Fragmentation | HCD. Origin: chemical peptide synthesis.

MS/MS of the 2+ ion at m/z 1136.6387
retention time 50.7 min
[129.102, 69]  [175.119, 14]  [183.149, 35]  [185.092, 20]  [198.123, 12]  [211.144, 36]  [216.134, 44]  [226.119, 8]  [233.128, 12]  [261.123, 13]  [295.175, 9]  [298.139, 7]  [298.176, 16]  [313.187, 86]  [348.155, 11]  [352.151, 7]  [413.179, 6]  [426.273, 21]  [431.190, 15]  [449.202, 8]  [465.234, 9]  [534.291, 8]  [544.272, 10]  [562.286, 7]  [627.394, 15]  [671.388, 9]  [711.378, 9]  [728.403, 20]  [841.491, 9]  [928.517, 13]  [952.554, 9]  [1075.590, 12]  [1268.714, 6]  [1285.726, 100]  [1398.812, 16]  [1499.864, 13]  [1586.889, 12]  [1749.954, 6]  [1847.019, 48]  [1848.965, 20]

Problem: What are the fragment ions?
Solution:
y1+ +R 175.119
y6+ 671.388
y7+ +G 728.403
y8+ +L 841.491
y9+ +S 928.517
y10+ +F 1075.590
y12+ +PI 1285.726
y13+ +L 1398.812
y14+ +T 1499.864
y15+ +S 1586.889
y16+ +Y 1749.954
y17+ +P 1847.019
b2+ +LP 211.144
b3+ +S 298.176
b4+ +K 426.273
y7-NH3+ 711.378
y12-NH3+ 1268.714
b10-NH3++ 534.291
a2+ 183.149
int(PS) 185.092
int(SK-H2O) 198.123
int(SK) 216.134
int(PY-CO) 233.128
int(PY) 261.123
int(PSK-H2O) 295.175
int(PSK) 313.187
int(PYS) 348.155
int(YST) 352.151
int(PYST) 449.202
int(YSTL) 465.234
int(PYSTL) 562.286

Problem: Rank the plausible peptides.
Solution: LPSKPYSTLPIFSLGPSALQR
Reliability: confident, 99%